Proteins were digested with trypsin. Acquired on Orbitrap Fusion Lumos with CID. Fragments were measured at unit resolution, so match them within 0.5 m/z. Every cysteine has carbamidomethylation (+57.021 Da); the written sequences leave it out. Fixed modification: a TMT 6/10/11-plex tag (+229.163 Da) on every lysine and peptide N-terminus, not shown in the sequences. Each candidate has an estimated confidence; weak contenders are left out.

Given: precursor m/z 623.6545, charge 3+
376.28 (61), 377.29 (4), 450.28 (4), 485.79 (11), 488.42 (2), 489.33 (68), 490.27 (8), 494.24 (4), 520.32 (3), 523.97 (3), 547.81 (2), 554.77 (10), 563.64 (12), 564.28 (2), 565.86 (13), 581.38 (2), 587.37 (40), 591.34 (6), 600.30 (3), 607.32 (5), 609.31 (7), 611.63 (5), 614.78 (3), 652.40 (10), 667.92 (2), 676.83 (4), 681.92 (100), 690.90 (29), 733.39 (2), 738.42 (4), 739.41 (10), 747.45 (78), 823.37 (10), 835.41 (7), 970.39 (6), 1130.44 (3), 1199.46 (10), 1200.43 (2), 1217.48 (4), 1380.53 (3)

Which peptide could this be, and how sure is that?
1. YDVSEFCSYIK, probability 0.99

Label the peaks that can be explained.
747.45 = b10(2+), 489.33 = y2, 376.28 = y1, 690.90 = b9(2+), 565.86 = b7(2+), 485.79 = b6(2+), 652.40 = y3, 739.41 = y4, 823.37 = b5, 1199.46 = b8-18, 609.31 = b8(2+), 970.39 = b6, 607.32 = b3, 738.42 = b10-18(2+), 450.28 = y5(2+), 377.29 = y1 13C, 1217.48 = b8, 1380.53 = b9, 523.97 = y6(2+), 1130.44 = b7, 600.30 = b8-18(2+), 1200.43 = b8-18 13C

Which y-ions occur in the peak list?
y1, y2, y3, y4, y5 and y6.

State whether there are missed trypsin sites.
There are none.

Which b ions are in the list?
b3, b5, b6, b7, b8, b9 and b10.

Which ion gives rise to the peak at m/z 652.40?
The ion y3 gives the peak at m/z 652.40; it corresponds to the last 3 residues (YIK), charge 1+.